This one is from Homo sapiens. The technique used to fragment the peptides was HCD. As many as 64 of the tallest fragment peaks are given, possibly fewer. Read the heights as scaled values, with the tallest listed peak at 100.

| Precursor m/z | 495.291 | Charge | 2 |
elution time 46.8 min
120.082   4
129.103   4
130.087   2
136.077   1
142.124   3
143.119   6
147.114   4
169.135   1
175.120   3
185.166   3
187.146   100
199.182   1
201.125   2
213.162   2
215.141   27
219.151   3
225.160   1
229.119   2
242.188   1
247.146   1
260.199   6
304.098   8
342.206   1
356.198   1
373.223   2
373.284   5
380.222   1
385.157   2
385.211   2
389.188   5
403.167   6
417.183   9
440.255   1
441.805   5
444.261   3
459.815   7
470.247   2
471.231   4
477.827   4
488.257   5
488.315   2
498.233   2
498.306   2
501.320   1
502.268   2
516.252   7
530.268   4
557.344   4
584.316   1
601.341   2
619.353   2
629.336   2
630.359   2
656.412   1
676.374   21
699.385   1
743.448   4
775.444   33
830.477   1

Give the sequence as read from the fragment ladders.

Charge 2+ and m/z 495.291 put the neutral mass of the precursor at 988.567 Da.

Start at 19.018 (water plus a proton) and follow the y series from the C-terminus:
y1 147.114: +128.096 = K
y2 260.199: +113.085 = L/I
y3 373.284: +113.085 = L/I
y4 488.315: +115.031 = D
y5 619.353: +131.038 = M
y6 676.374: +57.021 = G
y7 775.444: +99.070 = V
Between the last y ion and the whole peptide (MH+): 214.13 = a mass that would fit L/I + T

b ions: N-terminus first, starting mass one proton (1.007):
b2 215.141: +214.134 = a mass that would fit L/I + T
b? 502.268: +287.127 = a mass that would fit M + R, or T + W

That gives <gap 214.134>VGMDLLK; these steps do not settle the rest. L is written for L/I.

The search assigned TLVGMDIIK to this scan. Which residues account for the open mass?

214.134 = TL (calculated 214.132)
The whole peptide comes to 988.563 Da, against 988.567 measured.

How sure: 99%
Peak annotations: 129.10 [y1-H2O], 130.09 [y1-NH3], 147.11 [y1], 185.17 [internal-LV-CO], 187.15 [a2], 201.13 [internal-DI-CO], 213.16 [internal-LV], 215.14 [b2], 229.12 [internal-DI], 242.19 [y2-H2O], 260.20 [y2], 304.10 [internal-GMD], 342.21 [internal-DII], 373.28 [y3], 403.17 [internal-VGMD], 417.18 [internal-GMDI], 488.32 [y4], 502.27 [b5], 601.34 [y5-H2O], 619.35 [y5], 676.37 [y6], 775.44 [y7]